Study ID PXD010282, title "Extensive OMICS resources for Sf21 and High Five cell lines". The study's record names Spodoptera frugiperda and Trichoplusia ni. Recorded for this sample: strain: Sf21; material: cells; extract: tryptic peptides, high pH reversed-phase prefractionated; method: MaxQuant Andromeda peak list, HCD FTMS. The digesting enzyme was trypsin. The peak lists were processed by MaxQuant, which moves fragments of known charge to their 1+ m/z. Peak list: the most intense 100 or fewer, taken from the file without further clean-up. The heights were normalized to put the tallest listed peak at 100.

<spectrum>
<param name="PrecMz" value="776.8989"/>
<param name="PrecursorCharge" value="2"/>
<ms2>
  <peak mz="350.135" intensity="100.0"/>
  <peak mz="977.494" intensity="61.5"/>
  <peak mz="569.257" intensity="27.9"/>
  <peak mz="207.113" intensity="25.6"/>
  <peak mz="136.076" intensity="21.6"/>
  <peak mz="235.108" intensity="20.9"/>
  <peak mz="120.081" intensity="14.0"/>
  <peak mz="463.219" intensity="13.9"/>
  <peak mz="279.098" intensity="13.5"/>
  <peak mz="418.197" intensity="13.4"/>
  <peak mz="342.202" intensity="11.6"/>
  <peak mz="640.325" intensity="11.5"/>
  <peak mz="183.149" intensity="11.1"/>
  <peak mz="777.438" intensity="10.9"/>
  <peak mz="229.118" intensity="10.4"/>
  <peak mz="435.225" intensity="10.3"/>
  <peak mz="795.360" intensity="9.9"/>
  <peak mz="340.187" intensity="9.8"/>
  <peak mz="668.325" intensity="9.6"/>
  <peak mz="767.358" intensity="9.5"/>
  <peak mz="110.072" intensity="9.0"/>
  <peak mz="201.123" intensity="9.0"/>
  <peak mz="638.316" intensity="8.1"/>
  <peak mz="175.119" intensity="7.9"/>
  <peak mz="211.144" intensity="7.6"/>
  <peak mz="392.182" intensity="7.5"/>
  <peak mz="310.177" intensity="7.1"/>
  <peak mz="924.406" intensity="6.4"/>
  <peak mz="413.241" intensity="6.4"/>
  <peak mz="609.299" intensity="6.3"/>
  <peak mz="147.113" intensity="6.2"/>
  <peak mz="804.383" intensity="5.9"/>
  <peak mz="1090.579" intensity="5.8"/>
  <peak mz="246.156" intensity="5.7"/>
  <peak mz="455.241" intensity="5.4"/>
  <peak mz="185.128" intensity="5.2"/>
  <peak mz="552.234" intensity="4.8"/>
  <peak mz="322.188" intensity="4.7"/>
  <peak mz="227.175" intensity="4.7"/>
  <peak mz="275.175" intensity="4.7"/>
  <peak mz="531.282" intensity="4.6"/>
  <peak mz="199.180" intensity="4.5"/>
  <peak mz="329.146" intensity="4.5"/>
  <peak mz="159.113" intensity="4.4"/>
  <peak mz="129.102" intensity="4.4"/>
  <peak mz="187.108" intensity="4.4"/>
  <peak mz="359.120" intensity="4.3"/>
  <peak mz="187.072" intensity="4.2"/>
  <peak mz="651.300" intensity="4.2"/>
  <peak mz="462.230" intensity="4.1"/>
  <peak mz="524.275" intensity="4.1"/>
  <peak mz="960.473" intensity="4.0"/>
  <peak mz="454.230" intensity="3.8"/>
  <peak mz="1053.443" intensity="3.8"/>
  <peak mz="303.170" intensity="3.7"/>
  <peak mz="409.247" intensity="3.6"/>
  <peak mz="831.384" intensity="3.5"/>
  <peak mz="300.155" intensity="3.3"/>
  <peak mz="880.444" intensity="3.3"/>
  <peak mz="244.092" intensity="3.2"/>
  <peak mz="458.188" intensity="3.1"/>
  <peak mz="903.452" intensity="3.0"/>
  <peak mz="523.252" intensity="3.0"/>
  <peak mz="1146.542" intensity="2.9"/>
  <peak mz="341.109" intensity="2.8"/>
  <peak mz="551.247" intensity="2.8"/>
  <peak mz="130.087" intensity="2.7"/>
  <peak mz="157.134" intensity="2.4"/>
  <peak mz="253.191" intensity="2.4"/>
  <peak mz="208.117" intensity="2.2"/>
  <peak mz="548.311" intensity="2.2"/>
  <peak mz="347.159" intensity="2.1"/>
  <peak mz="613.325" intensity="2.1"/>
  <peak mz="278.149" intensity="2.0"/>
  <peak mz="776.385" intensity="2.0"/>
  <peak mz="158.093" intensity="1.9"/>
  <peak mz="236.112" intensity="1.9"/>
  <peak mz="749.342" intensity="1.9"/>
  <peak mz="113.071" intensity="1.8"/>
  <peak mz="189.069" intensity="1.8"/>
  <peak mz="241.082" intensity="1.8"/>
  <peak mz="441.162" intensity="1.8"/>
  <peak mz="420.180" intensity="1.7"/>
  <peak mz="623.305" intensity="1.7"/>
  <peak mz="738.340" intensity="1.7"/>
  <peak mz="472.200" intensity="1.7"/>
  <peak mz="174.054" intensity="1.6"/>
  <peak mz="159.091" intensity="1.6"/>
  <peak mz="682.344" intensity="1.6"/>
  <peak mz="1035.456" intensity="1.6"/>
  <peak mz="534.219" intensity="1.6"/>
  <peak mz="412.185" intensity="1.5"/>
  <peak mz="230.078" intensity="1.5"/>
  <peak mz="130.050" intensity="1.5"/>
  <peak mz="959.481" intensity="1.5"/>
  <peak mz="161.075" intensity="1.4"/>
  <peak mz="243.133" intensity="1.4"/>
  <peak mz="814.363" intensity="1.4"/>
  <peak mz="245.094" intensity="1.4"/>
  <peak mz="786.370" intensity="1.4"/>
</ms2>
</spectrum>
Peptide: AYDLLPIENDVYK 99%
Mods: none; Molecular formula: C72H109N15O23; Precursor error: +0.8 ppm; Backbone bonds with an ion: 11 of 12; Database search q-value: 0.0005; Measured neutral mass: 1551.783 Da; Termini: one end was not made by the enzyme; Residues the ladder does not order: A1-Y2
Ions assigned: 350.14 b3, 977.49 y8, 569.26 PIEND internal, 207.11 a2, 136.08 immonium Y, 235.11 b2, 463.22 b4, 279.10 YD internal, 342.20 DLL internal, 183.15 LP-CO internal, 229.12 DL internal, 435.23 a4, 340.19 PIE internal, 668.33 PIENDV internal, 767.36 y6, 201.12 DL-CO internal, 638.32 y5, 211.14 LP internal, 392.18 YDL internal, 310.18 y2, 147.11 y1, 1090.58 y9, 227.18 LL internal, 199.18 LL-CO internal, 329.15 NDV internal, 129.10 y1-H2O, 359.12 END internal, 524.28 y4, 960.47 y8-NH3, 454.23 PIEN internal, 409.25 y3, 880.44 y7, 244.09 EN internal, 458.19 ENDV internal, 341.11 END-H2O internal, 130.09 y1-NH3, 208.12 a2 isotope, 236.11 b2 isotope, 749.34 y6-H2O, 230.08 ND internal, 959.48 y8-H2O, 243.13 IE internal